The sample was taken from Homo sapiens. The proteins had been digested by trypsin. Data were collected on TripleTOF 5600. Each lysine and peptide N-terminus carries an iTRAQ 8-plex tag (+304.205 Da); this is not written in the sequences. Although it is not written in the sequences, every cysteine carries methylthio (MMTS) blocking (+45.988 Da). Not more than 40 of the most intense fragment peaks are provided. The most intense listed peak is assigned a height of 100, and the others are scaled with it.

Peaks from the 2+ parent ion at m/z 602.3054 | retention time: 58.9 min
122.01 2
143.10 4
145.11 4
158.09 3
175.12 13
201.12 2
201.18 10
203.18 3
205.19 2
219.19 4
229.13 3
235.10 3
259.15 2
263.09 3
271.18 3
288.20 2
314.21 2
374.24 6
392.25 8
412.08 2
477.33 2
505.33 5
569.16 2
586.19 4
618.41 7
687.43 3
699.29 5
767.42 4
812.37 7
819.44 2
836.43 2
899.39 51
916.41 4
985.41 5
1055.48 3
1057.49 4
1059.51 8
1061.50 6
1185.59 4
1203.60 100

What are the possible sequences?
SILCCLR
Confidence in the match: 0.99

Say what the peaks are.
p = 1203.60; y1 = 175.12; b1 = 392.25; b3 = 618.41; y6 = 812.37; y5 = 699.29; b2 = 505.33; y4 = 586.19; b4 = 767.42; b5 = 916.41; y1-NH3 = 158.09; y2-NH3 = 271.18; a2 = 477.33; int(LCC) = 412.08; y2 = 288.20

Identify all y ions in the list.
y1, y2, y4, y5 and y6.

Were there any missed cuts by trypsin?
No site was missed.

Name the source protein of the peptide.
Prostaglandin E synthase 3 (PTGES3, Q15185), residues 72 to 78.

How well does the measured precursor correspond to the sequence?
The deviation from the calculated m/z of 602.3048 is +1.0 ppm.